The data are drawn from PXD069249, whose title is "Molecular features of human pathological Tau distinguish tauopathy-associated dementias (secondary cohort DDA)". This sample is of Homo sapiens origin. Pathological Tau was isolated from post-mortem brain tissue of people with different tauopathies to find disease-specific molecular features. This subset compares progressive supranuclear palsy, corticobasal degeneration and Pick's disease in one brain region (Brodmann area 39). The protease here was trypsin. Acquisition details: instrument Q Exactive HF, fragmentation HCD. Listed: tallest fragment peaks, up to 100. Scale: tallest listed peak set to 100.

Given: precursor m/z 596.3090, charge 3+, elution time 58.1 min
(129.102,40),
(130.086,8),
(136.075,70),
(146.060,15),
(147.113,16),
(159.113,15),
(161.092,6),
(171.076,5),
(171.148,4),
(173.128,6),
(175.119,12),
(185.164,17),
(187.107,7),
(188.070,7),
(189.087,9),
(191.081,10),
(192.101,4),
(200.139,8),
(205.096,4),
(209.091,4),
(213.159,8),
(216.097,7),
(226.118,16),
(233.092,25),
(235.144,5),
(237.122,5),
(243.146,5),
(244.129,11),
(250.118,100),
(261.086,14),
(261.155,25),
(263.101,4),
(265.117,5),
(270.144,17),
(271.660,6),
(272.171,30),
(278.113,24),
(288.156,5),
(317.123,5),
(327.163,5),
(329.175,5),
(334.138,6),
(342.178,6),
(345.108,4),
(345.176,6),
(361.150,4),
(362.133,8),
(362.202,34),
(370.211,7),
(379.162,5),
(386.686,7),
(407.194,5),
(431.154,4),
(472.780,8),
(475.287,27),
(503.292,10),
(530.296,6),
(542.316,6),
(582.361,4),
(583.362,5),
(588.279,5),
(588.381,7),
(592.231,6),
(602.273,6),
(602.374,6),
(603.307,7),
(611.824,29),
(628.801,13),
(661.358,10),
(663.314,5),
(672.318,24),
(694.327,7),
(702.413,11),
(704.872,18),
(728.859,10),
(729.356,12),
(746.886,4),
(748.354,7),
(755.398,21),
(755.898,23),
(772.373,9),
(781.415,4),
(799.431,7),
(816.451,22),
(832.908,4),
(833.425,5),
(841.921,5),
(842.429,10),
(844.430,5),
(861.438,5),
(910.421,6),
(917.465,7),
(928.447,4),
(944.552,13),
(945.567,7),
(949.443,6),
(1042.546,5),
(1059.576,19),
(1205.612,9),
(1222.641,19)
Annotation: 147.11 y1, 261.16 y2, 362.20 y3, 475.29 y4, 702.41 y6, 816.45 y7, 944.55 y8, 472.78 y8^2, 1059.58 y9, 530.30 y9^2, 1222.64 y10, 611.82 y10^2, 661.36 y11^2, 704.87 y12^2, 755.40 y13^2, 278.11 b2, 379.16 b3, 129.10 y1-H2O, 130.09 y1-NH3, 243.15 y2-H2O, 244.13 y2-NH3, 345.18 y3-NH3, 799.43 y7-NH3, 1042.55 y9-NH3, 1205.61 y10-NH3, 603.31 y10-NH3^2, 746.89 y13-NH3^2, 261.09 b2-NH3, 361.15 b3-H2O, 362.13 b3-NH3, 250.12 a2, 159.11 internal-SV-CO, 161.09 internal-TS-CO, 171.08 internal-TS-H2O, 187.11 internal-SV, 189.09 internal-TS, 216.10 internal-TN, 237.12 internal-YT-CO, 265.12 internal-YT, 270.14 internal-TSV-H2O, 288.16 internal-TSV, 342.18 internal-NNL, 407.19 internal-YDK, 136.08 immonium Y, 755.90 y13^2 isotope
Best candidate: NYTSVYDKNNLLTNK
Confidence: probable
Mods: none | Calculated mass: 1785.8897 Da | Matched intensity: 62% | Backbone bonds with an ion: 12 of 14 | Species: Homo sapiens | Neutral mass: 1785.905 Da | Residues whose order the peaks leave open: N1-Y2, N10-L11